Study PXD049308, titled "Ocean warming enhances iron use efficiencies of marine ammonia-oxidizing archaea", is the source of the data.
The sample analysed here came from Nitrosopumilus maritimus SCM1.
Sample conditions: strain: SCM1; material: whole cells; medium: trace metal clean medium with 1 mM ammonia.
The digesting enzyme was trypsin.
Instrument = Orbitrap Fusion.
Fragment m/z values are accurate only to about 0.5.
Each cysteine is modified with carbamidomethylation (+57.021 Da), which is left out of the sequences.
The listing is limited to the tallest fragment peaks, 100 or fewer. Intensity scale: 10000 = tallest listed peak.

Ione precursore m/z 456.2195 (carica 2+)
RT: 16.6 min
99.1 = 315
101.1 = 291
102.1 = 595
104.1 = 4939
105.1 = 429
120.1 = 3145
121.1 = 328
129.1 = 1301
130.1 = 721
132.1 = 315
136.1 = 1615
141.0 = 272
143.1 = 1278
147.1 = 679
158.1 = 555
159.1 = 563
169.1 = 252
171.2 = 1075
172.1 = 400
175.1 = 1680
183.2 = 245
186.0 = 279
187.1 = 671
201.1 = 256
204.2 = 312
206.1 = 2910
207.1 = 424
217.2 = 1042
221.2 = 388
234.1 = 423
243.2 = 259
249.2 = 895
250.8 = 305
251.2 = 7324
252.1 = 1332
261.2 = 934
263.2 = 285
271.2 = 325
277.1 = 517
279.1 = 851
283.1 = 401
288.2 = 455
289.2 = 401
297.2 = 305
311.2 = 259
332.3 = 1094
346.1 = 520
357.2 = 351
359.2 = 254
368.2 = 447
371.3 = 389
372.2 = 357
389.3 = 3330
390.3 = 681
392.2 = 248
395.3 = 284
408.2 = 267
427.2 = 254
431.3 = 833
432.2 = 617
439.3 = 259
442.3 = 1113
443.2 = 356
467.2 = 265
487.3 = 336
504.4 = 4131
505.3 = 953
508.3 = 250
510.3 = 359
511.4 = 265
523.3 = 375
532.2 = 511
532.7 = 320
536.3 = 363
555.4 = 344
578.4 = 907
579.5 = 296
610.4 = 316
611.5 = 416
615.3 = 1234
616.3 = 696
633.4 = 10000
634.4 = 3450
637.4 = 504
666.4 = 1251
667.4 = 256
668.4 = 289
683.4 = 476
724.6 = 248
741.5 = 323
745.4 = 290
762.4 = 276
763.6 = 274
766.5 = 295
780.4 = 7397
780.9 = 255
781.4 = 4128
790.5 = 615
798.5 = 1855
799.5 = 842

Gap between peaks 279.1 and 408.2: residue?
Measured gap 129.1 versus residue mass 129.0: a match to glutamate (E).

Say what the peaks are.
120.1 imm F | 175.1 y(1)+ | 251.2 a(2)+ | 261.2 b(2)-H2O+ | 271.2 y(2)-NH3+ | 279.1 b(2)+ | 288.2 y(2)+ | 371.3 y(3)-H2O+ | 389.3 y(3)+ | 408.2 b(3)+ | 504.4 y(4)+ | 505.3 y(4)+ iso1 | 523.3 b(4)+ | 615.3 y(5)-H2O+ | 633.4 y(5)+ | 634.4 y(5)+ iso1 | 762.4 y(6)-H2O+ | 780.4 y(6)+

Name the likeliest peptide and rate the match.
  MFEDTIR [99%]

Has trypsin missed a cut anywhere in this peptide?
Count: 0.